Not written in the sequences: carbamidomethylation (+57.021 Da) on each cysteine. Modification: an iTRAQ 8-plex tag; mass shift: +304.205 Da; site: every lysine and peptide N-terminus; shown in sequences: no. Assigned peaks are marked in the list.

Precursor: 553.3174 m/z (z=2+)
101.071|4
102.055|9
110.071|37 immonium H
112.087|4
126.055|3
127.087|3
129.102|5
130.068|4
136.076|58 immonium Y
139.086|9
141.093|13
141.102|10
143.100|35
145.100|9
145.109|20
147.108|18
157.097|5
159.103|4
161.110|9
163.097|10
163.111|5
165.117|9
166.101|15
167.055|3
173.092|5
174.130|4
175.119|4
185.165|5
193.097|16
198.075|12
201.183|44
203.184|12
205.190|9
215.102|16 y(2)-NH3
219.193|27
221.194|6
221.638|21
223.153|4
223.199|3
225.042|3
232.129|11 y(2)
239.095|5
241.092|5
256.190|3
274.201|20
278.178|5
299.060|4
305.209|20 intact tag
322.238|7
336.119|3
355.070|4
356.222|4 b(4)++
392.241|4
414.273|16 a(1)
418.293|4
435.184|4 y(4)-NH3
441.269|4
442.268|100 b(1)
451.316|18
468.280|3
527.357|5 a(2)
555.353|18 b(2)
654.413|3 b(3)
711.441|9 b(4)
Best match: HIVGYNV
Probability: 98%
Modified residues: only the fixed ones | Error: -2.9 ppm | Species: Drosophila melanogaster | Neutral mass: 1104.620 Da

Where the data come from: The sample under study is from Drosophila melanogaster. Sample conditions: material: male reproductive system (testis, accessory gland, ejaculatory duct, ejaculatory bulb); extract: TiO2 phosphopeptide enrichment; mixed conditions: Wolbachia wMel-infected and uninfected males, 3 replicates each. Enzymatic digestion was performed using trypsin. Precursors were fragmented using HCD; instrument: Q Exactive HF.